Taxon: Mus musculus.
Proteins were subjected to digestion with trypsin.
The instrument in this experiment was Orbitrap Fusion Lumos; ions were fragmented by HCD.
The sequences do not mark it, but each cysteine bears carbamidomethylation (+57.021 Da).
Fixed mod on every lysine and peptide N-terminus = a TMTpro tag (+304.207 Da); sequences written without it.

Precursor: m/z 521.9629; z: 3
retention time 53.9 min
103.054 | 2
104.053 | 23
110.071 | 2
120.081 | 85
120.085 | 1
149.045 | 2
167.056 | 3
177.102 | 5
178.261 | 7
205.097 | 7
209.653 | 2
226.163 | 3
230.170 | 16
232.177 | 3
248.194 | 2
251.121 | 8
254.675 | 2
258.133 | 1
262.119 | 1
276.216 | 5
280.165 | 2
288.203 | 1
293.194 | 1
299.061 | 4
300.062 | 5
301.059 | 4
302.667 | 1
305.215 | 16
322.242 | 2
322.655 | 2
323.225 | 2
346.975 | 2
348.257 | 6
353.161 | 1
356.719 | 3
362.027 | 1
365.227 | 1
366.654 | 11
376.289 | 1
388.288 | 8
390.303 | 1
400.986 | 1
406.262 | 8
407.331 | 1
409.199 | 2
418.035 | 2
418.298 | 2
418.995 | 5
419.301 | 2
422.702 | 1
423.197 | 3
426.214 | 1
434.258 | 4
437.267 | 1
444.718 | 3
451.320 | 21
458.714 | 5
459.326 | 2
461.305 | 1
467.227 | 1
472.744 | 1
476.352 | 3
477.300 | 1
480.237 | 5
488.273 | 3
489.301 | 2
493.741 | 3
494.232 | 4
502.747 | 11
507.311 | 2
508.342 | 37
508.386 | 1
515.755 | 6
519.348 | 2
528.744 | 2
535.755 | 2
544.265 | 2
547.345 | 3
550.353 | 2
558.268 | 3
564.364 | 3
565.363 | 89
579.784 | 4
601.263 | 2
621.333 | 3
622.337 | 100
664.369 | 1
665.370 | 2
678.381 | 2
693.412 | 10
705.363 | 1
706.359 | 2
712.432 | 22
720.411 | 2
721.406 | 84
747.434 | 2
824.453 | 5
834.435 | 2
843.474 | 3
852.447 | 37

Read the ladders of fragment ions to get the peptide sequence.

The precursor appears at m/z 521.9629 with charge 3+; its neutral mass is 1562.867 Da.

y series, C-terminal residue first, counted from water plus a proton (19.018):
y1 451.320: +432.302 = K(+304.21)
y2 508.342: +57.022 = G
y3 565.363: +57.021 = G
y4 712.432: +147.069 = F
y5 843.474: +131.042 = M
Between the last y ion and the whole peptide (MH+): 720.40 = residues left unassigned

b series (read from the N-terminus; start 1.007, a proton):
b1 406.262: +405.255 = T with the terminal +304.21
b2 507.311: +101.049 = T
b3 622.337: +115.026 = D
b4 721.406: +99.069 = V
b5 852.447: +131.041 = M

The matched sequence, TTDVMFGGK, has a theoretical mass of 1562.862 Da.

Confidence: confident, 99%
Identified fragments: {"104.053": "Imm-M", "120.081": "Imm-F", "177.102": "int. FG-CO", "205.097": "int. FG", "226.163": "y(1)²⁺", "254.675": "y(2)²⁺", "262.119": "int. FGG", "305.215": "cleaved tag", "356.719": "y(4)²⁺", "406.262": "b(1)", "451.320": "y(1)", "489.301": "b(2)-H2O", "507.311": "b(2)", "508.342": "y(2)", "565.363": "y(3)", "622.337": "b(3)", "693.412": "a(4)", "712.432": "y(4)", "721.406": "b(4)", "824.453": "a(5)", "834.435": "b(5)-H2O", "843.474": "y(5)", "852.447": "b(5)"}